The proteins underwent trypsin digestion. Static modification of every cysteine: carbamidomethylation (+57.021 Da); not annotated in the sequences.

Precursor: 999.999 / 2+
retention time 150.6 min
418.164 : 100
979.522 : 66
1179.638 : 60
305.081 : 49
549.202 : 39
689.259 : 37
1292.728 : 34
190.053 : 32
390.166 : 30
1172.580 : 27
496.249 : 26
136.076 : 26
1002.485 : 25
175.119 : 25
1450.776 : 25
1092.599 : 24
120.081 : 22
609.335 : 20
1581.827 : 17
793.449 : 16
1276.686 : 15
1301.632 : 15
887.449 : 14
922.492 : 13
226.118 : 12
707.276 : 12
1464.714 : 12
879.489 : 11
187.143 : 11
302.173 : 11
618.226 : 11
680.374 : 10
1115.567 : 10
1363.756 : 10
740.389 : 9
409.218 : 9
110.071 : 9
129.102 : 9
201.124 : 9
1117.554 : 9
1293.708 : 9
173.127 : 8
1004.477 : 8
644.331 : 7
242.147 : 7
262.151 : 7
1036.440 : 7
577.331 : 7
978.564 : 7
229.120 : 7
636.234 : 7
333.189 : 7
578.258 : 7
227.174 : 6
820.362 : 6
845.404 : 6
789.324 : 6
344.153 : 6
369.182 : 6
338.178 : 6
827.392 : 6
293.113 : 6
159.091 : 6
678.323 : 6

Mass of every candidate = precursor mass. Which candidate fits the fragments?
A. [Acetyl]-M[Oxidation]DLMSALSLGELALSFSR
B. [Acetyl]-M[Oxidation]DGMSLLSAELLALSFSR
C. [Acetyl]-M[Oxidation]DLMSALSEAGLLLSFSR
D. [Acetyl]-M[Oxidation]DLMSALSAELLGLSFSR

A, namely [Acetyl]-M[Oxidation]DLMSALSLGELALSFSR.

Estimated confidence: 99%
Peaks accounted for: imm(F) = 120.08; int LS-CO = 173.13; y1 = 175.12; b1 = 190.05; int LS = 201.12; int DL = 229.12; y2 = 262.15; b2 = 305.08; a3 = 390.17; y3 = 409.22; b3 = 418.16; y4 = 496.25; b4 = 549.20; y5 = 609.34; b5-H2O = 618.23; b5 = 636.23; y6 = 680.37; b6-H2O = 689.26; b6 = 707.28; y7 = 793.45; b7 = 820.36; y8 = 922.49; y9 = 979.52; y10 = 1092.60; y11 = 1179.64; y12 = 1292.73; b12-H2O = 1301.63; y13 = 1363.76; y14 = 1450.78; y15 = 1581.83
Looks chimeric with: TLSSSTQASIEIDSLYEGIDFYTSITR/3 at m/z 999.82, with b3 = 302.17; y5 = 577.33; y6 = 740.39; y8 = 1002.49; y9 = 1115.57